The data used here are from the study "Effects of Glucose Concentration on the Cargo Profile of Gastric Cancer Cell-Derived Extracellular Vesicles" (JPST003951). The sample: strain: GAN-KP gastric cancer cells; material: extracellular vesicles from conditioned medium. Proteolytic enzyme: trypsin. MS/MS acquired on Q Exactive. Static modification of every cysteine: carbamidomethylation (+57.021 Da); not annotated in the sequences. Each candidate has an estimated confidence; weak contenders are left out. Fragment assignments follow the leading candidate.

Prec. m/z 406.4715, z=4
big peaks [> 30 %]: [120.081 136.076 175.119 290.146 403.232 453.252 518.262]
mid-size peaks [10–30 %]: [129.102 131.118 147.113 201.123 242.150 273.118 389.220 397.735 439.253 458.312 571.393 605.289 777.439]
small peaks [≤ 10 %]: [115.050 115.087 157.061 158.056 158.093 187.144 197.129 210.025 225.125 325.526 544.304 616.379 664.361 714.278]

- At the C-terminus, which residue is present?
  R, arginine.

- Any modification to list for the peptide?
  No, none.

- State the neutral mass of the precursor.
  1621.857 Da = 4 × (m/z − 1.00728).

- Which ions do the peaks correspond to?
  175.119 -> y1 +R, 290.146 -> y2 +D, 403.232 -> y3 +L, 518.262 -> y4 +D, 605.289 -> y5 +S, 242.150 -> b2 +LQ, 777.439 -> b6, 389.220 -> b6++, 453.252 -> b7++ +Q, 158.093 -> y1-NH3, 273.118 -> y2-NH3, 225.125 -> b2-NH3, 544.304 -> b9-H2O++, 201.123 -> internal IS

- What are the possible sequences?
  LQIRHEQISDLDR [very high]